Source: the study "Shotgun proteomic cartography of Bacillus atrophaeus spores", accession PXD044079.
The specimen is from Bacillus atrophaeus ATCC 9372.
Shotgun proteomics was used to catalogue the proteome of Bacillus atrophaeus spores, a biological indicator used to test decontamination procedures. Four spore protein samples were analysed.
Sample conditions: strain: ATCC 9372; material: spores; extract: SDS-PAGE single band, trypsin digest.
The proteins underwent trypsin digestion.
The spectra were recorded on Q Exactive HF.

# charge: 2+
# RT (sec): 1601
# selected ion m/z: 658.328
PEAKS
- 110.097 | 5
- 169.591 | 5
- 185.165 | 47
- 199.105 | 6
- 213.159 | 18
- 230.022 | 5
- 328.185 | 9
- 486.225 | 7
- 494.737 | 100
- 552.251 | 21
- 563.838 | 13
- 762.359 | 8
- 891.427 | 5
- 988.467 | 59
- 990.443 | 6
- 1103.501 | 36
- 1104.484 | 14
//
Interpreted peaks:
762.36	y6
891.43	y7
988.47	y8
494.74	y8^2
1103.50	y9
552.25	y9^2
213.16	b2
328.19	b3
486.23	y8-17^2
185.17	a2
Interpretation: VIDPENEEKSR - 0.90
Modified residues: none | Elemental formula: C54H90N16O22 | Matched intensity: 86% | From protein: Arginine--tRNA ligase (argS, A0ABN3ZG68) | Precursor neutral mass: 1314.641 Da